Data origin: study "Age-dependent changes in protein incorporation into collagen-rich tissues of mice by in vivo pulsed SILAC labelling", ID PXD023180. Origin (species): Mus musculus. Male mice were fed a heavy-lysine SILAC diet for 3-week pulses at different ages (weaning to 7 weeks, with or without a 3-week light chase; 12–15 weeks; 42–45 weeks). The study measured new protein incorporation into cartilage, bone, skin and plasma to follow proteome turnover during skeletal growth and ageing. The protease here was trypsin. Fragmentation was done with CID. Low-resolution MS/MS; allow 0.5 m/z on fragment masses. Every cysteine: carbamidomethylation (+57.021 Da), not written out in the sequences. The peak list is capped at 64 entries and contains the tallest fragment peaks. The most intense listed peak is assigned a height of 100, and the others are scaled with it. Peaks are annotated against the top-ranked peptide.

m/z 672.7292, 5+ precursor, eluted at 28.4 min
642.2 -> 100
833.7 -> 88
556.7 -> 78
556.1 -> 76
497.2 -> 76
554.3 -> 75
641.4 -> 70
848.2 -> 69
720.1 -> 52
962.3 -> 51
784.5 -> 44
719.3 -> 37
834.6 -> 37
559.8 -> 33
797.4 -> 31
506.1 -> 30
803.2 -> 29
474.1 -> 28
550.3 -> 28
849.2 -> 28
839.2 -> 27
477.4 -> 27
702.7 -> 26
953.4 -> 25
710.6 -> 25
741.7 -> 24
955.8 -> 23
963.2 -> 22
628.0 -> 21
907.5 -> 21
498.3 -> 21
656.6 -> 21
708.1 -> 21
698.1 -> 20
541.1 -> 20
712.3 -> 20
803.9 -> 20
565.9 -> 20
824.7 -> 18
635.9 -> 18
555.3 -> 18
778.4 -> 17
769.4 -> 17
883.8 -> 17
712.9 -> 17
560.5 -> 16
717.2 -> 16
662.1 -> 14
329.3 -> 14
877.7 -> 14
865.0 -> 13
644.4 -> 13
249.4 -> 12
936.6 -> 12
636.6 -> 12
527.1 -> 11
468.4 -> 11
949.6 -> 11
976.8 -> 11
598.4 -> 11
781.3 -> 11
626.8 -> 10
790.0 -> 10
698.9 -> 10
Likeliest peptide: unassigned